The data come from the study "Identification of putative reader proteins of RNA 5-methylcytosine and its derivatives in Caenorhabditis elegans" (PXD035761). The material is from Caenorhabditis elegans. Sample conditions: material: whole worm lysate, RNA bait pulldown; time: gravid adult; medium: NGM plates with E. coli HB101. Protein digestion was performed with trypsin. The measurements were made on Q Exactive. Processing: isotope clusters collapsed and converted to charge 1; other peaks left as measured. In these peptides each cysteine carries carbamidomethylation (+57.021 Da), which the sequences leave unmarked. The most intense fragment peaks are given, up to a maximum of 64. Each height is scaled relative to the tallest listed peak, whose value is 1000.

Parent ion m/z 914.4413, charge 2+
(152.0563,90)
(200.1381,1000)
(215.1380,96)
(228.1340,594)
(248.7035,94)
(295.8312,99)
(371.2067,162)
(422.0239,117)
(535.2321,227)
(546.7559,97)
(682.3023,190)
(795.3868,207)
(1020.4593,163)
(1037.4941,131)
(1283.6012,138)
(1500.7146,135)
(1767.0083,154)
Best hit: NLTTDFVQNLFDSEGK, high
Precursor mass error: -0.3 ppm
Explained intensity: 74%
Backbone bonds with an ion: 6 of 15
Taxon: Caenorhabditis elegans
Neutral mass: 1826.868 Da
Assignments:
y5: 535.2321
y6: 682.3023
y7: 795.3868
y9: 1037.4941
y11: 1283.6012
b2: 228.1340
y9-NH3: 1020.4593
a2: 200.1381
int(LT): 215.1380